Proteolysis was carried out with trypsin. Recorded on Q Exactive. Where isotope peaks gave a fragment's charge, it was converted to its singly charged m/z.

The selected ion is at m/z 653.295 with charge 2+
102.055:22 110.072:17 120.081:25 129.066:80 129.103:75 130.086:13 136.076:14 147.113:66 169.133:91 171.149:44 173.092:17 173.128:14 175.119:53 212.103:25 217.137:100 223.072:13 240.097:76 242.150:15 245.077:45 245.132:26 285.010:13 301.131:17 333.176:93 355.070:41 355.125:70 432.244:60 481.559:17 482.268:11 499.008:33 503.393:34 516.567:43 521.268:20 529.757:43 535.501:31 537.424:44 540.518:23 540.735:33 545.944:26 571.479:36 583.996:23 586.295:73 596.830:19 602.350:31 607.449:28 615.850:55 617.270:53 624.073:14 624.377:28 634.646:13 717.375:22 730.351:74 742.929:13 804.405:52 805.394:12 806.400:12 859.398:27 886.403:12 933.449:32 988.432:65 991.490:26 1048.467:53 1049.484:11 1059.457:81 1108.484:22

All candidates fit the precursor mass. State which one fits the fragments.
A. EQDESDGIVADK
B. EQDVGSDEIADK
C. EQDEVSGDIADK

A
b and y ions with a match: 8 for A, 4 for B and 5 for C.

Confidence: firm, 99%
Fragment annotation: y1+ 147.113, y3+ 333.176, y4+ 432.244, y6+ 602.350, y7+ 717.375, y8+ 804.405, y9+ 933.449, y10+ 1048.467, y1-H2O+ 129.103, y1-NH3+ 130.086, b2-H2O+ 240.097, b3-H2O+ 355.125, a1+ 102.055